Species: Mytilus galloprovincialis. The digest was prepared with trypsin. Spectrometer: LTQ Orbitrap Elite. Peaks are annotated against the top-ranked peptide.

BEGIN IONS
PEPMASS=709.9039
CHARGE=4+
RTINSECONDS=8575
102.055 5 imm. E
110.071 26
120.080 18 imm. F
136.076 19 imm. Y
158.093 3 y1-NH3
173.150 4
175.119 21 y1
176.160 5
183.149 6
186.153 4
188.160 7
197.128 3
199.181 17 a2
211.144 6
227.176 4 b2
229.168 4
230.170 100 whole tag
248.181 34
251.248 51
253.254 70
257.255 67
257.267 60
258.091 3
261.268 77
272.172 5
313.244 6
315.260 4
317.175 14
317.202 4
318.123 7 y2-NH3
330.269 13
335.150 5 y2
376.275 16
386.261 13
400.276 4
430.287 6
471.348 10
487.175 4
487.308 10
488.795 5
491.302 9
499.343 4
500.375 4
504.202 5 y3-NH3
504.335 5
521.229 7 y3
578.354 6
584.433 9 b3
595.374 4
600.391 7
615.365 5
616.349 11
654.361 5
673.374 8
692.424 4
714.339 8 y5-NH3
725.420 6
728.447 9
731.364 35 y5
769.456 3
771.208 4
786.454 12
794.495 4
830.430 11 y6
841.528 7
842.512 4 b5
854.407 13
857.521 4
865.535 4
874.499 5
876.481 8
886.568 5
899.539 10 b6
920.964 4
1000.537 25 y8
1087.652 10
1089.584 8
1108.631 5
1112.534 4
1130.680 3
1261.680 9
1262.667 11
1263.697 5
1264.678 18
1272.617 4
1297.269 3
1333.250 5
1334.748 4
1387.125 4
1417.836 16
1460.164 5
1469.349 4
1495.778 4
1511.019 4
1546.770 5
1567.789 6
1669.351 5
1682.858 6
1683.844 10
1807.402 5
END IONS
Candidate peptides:
1. ILK[+229.1629]EEGVNGFYK[+229.1629]GLVPLWC[+57.0215]R - almost certain, 99%
Mods: a TMT 6/10/11-plex tag on K3, a TMT 6/10/11-plex tag on K12 and carbamidomethylation on C19
Formula: C127[13C]8H212N30[15N]2O32S
Monoisotopic mass: 2835.5875 Da
Explained intensity: 27%
Bonds covered: 10 of 19
Taxon: Mytilus galloprovincialis
Stretches of unproven order: V7-K12, G13-L14, P16-L17